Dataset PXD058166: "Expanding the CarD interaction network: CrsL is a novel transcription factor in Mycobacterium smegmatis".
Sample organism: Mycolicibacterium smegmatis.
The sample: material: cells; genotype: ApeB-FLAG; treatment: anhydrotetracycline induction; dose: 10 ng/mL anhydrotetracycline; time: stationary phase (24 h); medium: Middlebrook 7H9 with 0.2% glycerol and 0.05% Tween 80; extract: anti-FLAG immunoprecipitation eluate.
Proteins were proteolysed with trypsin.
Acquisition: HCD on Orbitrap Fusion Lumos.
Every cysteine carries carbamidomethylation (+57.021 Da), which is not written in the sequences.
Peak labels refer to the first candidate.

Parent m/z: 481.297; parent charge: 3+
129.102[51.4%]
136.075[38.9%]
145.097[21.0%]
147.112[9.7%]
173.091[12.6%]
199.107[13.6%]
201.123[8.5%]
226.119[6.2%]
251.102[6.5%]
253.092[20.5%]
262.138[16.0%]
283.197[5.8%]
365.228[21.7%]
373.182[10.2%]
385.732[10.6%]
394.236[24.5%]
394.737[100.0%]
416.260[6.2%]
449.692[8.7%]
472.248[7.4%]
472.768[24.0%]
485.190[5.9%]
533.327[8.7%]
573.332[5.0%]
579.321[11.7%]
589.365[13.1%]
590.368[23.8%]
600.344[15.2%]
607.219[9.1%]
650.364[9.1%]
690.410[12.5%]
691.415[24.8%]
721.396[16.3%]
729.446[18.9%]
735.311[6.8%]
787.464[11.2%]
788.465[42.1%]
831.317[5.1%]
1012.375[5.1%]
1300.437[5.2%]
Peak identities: y1 147.112; y5 533.327; y7 729.446; y7^2 365.228; b3 373.182; b4 472.248; b5 600.344; y1-H2O 129.102
Best candidate: RTDVKIPVVSVTK
P(correct): 90%
Could also be: none in contention
Modifications: none
Backbone bonds with an ion: 6 of 12
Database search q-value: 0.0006
Precursor neutral mass: 1440.869 Da